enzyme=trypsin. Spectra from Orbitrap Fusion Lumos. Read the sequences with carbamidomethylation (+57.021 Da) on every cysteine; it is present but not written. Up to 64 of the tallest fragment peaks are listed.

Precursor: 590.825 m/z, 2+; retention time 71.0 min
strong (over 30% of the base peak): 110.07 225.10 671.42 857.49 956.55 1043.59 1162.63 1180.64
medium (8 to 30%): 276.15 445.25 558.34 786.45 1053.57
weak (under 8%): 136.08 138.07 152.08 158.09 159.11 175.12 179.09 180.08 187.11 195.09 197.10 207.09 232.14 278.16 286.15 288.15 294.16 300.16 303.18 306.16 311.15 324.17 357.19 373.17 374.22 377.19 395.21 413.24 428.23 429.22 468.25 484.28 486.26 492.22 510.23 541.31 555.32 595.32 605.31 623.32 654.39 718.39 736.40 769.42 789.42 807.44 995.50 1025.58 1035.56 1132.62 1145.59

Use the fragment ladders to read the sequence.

The precursor ion (m/z 590.825, charge 2+) has a neutral mass of 1179.635 Da.

Stepping through the y ions from the C-terminus, beginning from water plus a proton (19.018):
y1 175.12: +156.10 = R
y2 232.14: +57.02 = G
y3 303.18: +71.04 = A
y4 374.22: +71.04 = A
y5 445.25: +71.03 = A
y6 558.34: +113.09 = L/I
y7 671.42: +113.08 = L/I
y8 786.45: +115.03 = D
y9 857.49: +71.04 = A
y10 956.55: +99.06 = V
y11 1043.59: +87.04 = S
Difference between MH+ and the last y ion: 137.05 = H

b ions: N-terminus first, starting mass one proton (1.007):
b2 225.10: +224.09 = a gap (could be H + S, in either order)
b3 324.17: +99.07 = V
b4 395.21: +71.04 = A
b5 510.23: +115.02 = D
b6 623.32: +113.09 = L/I
b7 736.40: +113.08 = L/I
b8 807.44: +71.04 = A

The matched sequence, HSVADLLAAAGR, has a theoretical mass of 1179.636 Da. The steps do not tell L from I, so the letters chosen there are not shown by the ladders.

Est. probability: 0.99
Peak identities:
175.12,y1
232.14,y2
303.18,y3
374.22,y4
445.25,y5
558.34,y6
671.42,y7
786.45,y8
857.49,y9
956.55,y10
1043.59,y11
225.10,b2
324.17,b3
395.21,b4
510.23,b5
623.32,b6
736.40,b7
807.44,b8
158.09,y1-NH3
286.15,y3-NH3
357.19,y4-NH3
428.23,y5-NH3
541.31,y6-NH3
654.39,y7-NH3
769.42,y8-NH3
1025.58,y11-H2O
207.09,b2-H2O
306.16,b3-H2O
377.19,b4-H2O
492.22,b5-H2O
605.31,b6-H2O
718.39,b7-H2O
789.42,b8-H2O
197.10,a2
595.32,a6
1180.64,prec
159.11,internal SV-CO
187.11,internal SV
300.16,internal ADL
373.17,internal SVAD
413.24,internal ADLL